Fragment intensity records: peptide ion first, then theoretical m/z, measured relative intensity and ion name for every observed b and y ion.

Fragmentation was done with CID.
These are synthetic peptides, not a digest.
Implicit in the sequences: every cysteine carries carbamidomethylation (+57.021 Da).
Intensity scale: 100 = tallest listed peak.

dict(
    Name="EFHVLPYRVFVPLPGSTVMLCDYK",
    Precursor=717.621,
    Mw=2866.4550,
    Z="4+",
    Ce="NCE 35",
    ions=[(1387.752, 3.19, "b11"), (1288.684, 5.49, "b10"), (1279.650, 0.69, "b22 2+"), (1270.581, 2.08, "y11"), (1227.650, 0.39, "y21 2+"), (1173.528, 3.07, "y10"), (1141.615, 0.85, "b9"), (1121.574, 2.31, "y19 2+"), (1116.506, 0.96, "y9"), (1085.579, 13.44, "b19 2+"), (1029.474, 6.20, "y8"), (1020.059, 19.93, "b18 2+"), (991.516, 4.36, "y17 2+"), (970.525, 24.06, "b17 2+"), (928.427, 20.52, "y7"), (920.001, 7.28, "b16 2+"), (913.478, 4.99, "y23 3+"), (913.465, 4.99, "y16 2+"), (907.790, 21.69, "b23 3+"), (876.485, 10.33, "b15 2+"), (864.455, 7.16, "y22 3+"), (853.436, 8.69, "b22 3+"), (829.358, 83.06, "y6"), (799.448, 100.00, "b13 2+"), (790.397, 8.00, "y14 2+"), (785.746, 2.78, "y20 3+"), (761.750, 26.42, "b20 3+"), (742.906, 0.77, "b12 2+"), (740.862, 2.78, "y13 2+"), (698.318, 44.48, "y5"), (694.380, 38.04, "b11 2+"), (692.336, 6.37, "y12 2+"), (680.375, 21.80, "b18 3+"), (661.346, 12.88, "y17 3+"), (635.794, 65.48, "y11 2+"), (626.330, 10.41, "b5"), (587.268, 12.93, "y10 2+"), (585.234, 39.65, "y4"), (584.659, 5.10, "b15 3+"), (571.311, 8.81, "b9 2+"), (565.652, 2.91, "b14 3+"), (558.757, 4.32, "y9 2+"), (533.301, 5.06, "b13 3+"), (515.241, 4.01, "y8 2+"), (513.246, 2.46, "b4"), (495.606, 3.43, "b12 3+"), (464.717, 4.77, "y7 2+"), (463.256, 0.93, "b11 3+"), (430.233, 0.60, "b10 3+"), (425.203, 3.45, "y3"), (415.183, 6.59, "y6 2+"), (414.177, 1.91, "b3"), (381.210, 0.36, "b9 3+"), (362.195, 1.14, "b6 2+"), (348.187, 1.08, "b8 3+"), (310.176, 7.01, "y2"), (277.118, 1.64, "b2"), (257.126, 0.63, "b4 2+")]
)

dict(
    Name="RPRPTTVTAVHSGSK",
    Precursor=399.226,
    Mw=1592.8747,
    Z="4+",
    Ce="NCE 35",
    ions=[(1079.632, 0.17, "b10"), (986.527, 0.19, "y10"), (980.564, 0.55, "b9"), (885.479, 0.08, "y9"), (786.410, 1.49, "y8"), (724.392, 0.05, "b14 2+"), (719.394, 0.79, "y14 2+"), (709.410, 0.05, "b6"), (685.363, 1.98, "y7"), (680.876, 0.83, "b13 2+"), (670.868, 0.06, "y13 2+"), (652.365, 0.40, "b12 2+"), (614.326, 2.73, "y6"), (608.849, 2.71, "b11 2+"), (608.363, 2.71, "b5"), (592.817, 0.54, "y12 2+"), (544.291, 0.85, "y11 2+"), (540.320, 100.00, "b10 2+"), (515.257, 20.24, "y5"), (493.767, 7.73, "y10 2+"), (490.785, 78.86, "b9 2+"), (483.264, 44.58, "b14 3+"), (479.932, 3.57, "y14 3+"), (455.267, 11.85, "b8 2+"), (454.253, 24.08, "b13 3+"), (447.581, 2.56, "y13 3+"), (443.243, 1.81, "y9 2+"), (435.246, 13.83, "b12 3+"), (410.262, 0.90, "b3"), (406.235, 9.26, "b11 3+"), (404.743, 2.77, "b7 2+"), (393.709, 1.60, "y8 2+"), (378.198, 37.23, "y4"), (363.196, 1.24, "y11 3+"), (360.549, 3.96, "b10 3+"), (355.209, 3.33, "b6 2+"), (343.185, 2.51, "y7 2+"), (329.514, 0.21, "y10 3+"), (327.526, 0.16, "b9 3+"), (307.666, 3.78, "y6 2+"), (304.685, 0.36, "b5 2+"), (303.847, 2.52, "b8 3+"), (291.166, 4.60, "y3"), (270.164, 0.61, "b7 3+"), (258.132, 22.75, "y5 2+"), (254.161, 1.73, "b2"), (237.142, 5.23, "b6 3+"), (234.145, 1.73, "y2"), (229.126, 0.13, "y7 3+"), (205.635, 1.42, "b3 2+"), (205.447, 1.42, "y6 3+"), (203.459, 0.08, "b5 3+"), (147.113, 2.79, "y1"), (146.087, 0.10, "y3 2+")]
)

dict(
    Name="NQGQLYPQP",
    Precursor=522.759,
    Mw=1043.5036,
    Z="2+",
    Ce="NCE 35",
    ions=[(930.468, 30.46, "y8"), (929.448, 100.00, "b8"), (802.409, 0.92, "y7"), (801.389, 7.40, "b7"), (745.388, 0.39, "y6"), (704.336, 11.64, "b6"), (617.329, 0.22, "y5"), (541.273, 0.43, "b5"), (504.245, 18.53, "y4"), (300.130, 0.52, "b3"), (244.129, 0.41, "y2"), (243.109, 0.90, "b2")]
)

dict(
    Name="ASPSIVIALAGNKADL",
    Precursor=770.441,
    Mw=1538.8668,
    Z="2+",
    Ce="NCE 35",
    ions=[(1408.779, 3.53, "b15"), (1381.805, 0.17, "y14"), (1293.753, 19.37, "b14"), (1284.752, 0.14, "y13"), (1222.715, 6.52, "b13"), (1197.720, 1.55, "y12"), (1094.620, 3.78, "b12"), (1084.636, 4.00, "y11"), (985.568, 3.88, "y10"), (980.578, 5.16, "b11"), (923.556, 23.86, "b10"), (872.484, 8.78, "y9"), (852.519, 16.76, "b9"), (801.446, 7.51, "y8"), (739.435, 26.29, "b8"), (734.922, 3.64, "y15 2+"), (704.893, 100.00, "b15 2+"), (691.406, 23.41, "y14 2+"), (688.362, 14.77, "y7"), (668.398, 18.41, "b7"), (647.380, 26.59, "b14 2+"), (617.325, 24.15, "y6"), (611.861, 29.83, "b13 2+"), (599.364, 3.42, "y12 2+"), (560.304, 4.70, "y5"), (555.314, 11.20, "b6"), (493.287, 0.80, "y10 2+"), (456.245, 3.08, "b5"), (446.261, 1.95, "y4"), (401.227, 2.12, "y8 2+"), (343.161, 0.61, "b4"), (318.166, 1.41, "y3"), (256.129, 0.26, "b3"), (247.129, 4.80, "y2")]
)

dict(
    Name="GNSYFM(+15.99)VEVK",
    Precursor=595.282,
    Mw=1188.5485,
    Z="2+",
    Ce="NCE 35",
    ions=[(1043.450, 20.80, "b9"), (1018.491, 40.55, "y8"), (944.382, 13.33, "b8"), (931.459, 38.13, "y7"), (815.339, 9.67, "b7"), (768.396, 100.00, "y6"), (716.271, 7.05, "b6"), (621.328, 19.30, "y5"), (569.235, 9.89, "b5"), (566.771, 4.31, "y9 2+"), (509.749, 28.66, "y8 2+"), (474.292, 16.36, "y4"), (466.233, 2.14, "y7 2+"), (422.167, 6.81, "b4"), (384.702, 1.34, "y6 2+"), (375.224, 20.04, "y3"), (259.104, 8.47, "b3"), (246.181, 11.23, "y2"), (172.072, 4.12, "b2")]
)

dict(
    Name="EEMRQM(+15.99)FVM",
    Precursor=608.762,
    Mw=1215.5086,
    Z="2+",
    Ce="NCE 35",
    ions=[(1087.473, 0.60, "y8"), (1067.465, 9.63, "b8"), (968.396, 13.44, "b7"), (958.431, 3.11, "y7"), (827.390, 3.10, "y6"), (821.328, 8.00, "b6"), (674.293, 2.92, "b5"), (671.289, 2.01, "y5"), (546.234, 3.63, "b4"), (544.240, 1.99, "y8 2+"), (543.231, 3.00, "y4"), (534.236, 100.00, "b8 2+"), (484.702, 21.19, "b7 2+"), (479.719, 2.05, "y7 2+"), (414.199, 0.12, "y6 2+"), (411.168, 2.35, "b6 2+"), (396.195, 2.95, "y3"), (390.133, 0.73, "b3"), (337.650, 0.15, "b5 2+"), (259.092, 2.35, "b2"), (249.127, 7.87, "y2")]
)

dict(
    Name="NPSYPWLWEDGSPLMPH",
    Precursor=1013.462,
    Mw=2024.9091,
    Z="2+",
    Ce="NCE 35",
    ions=[(1814.821, 1.55, "y15"), (1773.794, 17.27, "b15"), (1727.789, 6.73, "y14"), (1642.754, 5.26, "b14"), (1564.725, 100.00, "y13"), (1529.670, 0.59, "b13"), (1467.673, 5.04, "y12"), (1432.617, 12.40, "b12"), (1345.585, 2.10, "b11"), (1288.563, 9.11, "b10"), (1281.593, 11.48, "y11"), (1173.536, 5.44, "b9"), (1168.509, 32.37, "y10"), (1044.494, 7.15, "b8"), (982.430, 21.17, "y9"), (956.440, 21.11, "y16 2+"), (907.914, 10.50, "y15 2+"), (864.398, 27.15, "y14 2+"), (858.414, 16.31, "b7"), (853.387, 11.52, "y8"), (782.866, 21.95, "y13 2+"), (745.330, 4.83, "b6"), (738.360, 8.63, "y7"), (734.340, 3.34, "y12 2+"), (681.339, 3.87, "y6"), (641.300, 1.52, "y11 2+"), (594.307, 13.81, "y5"), (559.251, 4.30, "b5"), (497.254, 1.12, "y4"), (462.198, 3.48, "b4"), (427.197, 2.47, "y8 2+"), (384.170, 2.46, "y3"), (299.135, 0.64, "b3")]
)

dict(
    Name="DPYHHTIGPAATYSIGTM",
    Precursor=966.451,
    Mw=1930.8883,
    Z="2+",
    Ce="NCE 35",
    ions=[(1719.816, 0.23, "y16"), (1681.797, 0.33, "b16"), (1624.775, 0.68, "b15"), (1556.753, 1.52, "y15"), (1511.691, 4.12, "b14"), (1424.659, 11.15, "b13"), (1419.694, 2.37, "y14"), (1282.635, 2.79, "y13"), (1261.596, 6.59, "b12"), (1181.587, 4.38, "y12"), (1160.548, 14.00, "b11"), (1089.511, 6.45, "b10"), (1068.503, 21.39, "y11"), (1018.474, 1.09, "b9"), (1011.482, 6.96, "y10"), (921.421, 12.38, "b8"), (914.429, 1.07, "y9"), (908.938, 100.00, "y17 2+"), (891.926, 38.35, "b17 2+"), (864.400, 20.24, "b7"), (860.412, 10.49, "y16 2+"), (843.392, 6.27, "y8"), (841.402, 27.73, "b16 2+"), (812.891, 24.85, "b15 2+"), (778.880, 3.92, "y15 2+"), (772.355, 6.19, "y7"), (756.349, 27.32, "b14 2+"), (751.316, 5.76, "b6"), (712.833, 13.22, "b13 2+"), (710.350, 0.41, "y14 2+"), (671.307, 4.00, "y6"), (650.268, 3.45, "b5"), (631.302, 6.16, "b12 2+"), (580.778, 5.00, "b11 2+"), (545.259, 2.06, "b10 2+"), (513.209, 2.80, "b4"), (509.741, 0.48, "b9 2+"), (508.244, 4.41, "y5"), (421.212, 1.39, "y4"), (376.150, 1.19, "b3"), (308.127, 1.03, "y3")]
)

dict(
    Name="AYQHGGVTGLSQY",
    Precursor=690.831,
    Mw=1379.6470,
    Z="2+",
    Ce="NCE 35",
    ions=[(1199.580, 4.69, "b12"), (1146.554, 1.66, "y11"), (1071.522, 30.47, "b11"), (1018.495, 3.37, "y10"), (984.490, 100.00, "b10"), (881.436, 4.32, "y9"), (871.406, 7.78, "b9"), (824.415, 1.02, "y8"), (814.384, 21.17, "b8"), (767.393, 1.62, "y7"), (713.337, 35.45, "b7"), (668.325, 35.06, "y6"), (655.312, 1.04, "y12 2+"), (614.268, 2.80, "b6"), (600.294, 64.50, "b12 2+"), (573.781, 6.94, "y11 2+"), (567.277, 11.72, "y5"), (557.247, 1.56, "b5"), (536.265, 11.41, "b11 2+"), (510.256, 3.62, "y4"), (509.751, 0.34, "y10 2+"), (500.225, 2.86, "b4"), (492.749, 12.30, "b10 2+"), (436.206, 0.68, "b9 2+"), (407.696, 0.21, "b8 2+"), (397.172, 24.28, "y3"), (363.166, 0.99, "b3"), (310.140, 7.68, "y2"), (235.108, 0.98, "b2")]
)

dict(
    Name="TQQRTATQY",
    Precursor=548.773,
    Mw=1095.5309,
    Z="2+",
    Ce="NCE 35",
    ions=[(915.464, 4.64, "b8"), (867.432, 22.34, "y7"), (787.406, 17.87, "b7"), (739.373, 5.67, "y6"), (686.358, 22.80, "b6"), (583.272, 5.36, "y5"), (514.273, 23.95, "b4"), (482.225, 14.81, "y4"), (458.236, 100.00, "b8 2+"), (434.220, 12.72, "y7 2+"), (411.187, 16.00, "y3"), (394.206, 2.06, "b7 2+"), (370.190, 1.70, "y6 2+"), (358.172, 1.22, "b3"), (310.140, 8.97, "y2"), (308.164, 1.91, "b5 2+"), (257.640, 0.77, "b4 2+"), (230.114, 15.26, "b2"), (182.081, 8.60, "y1")]
)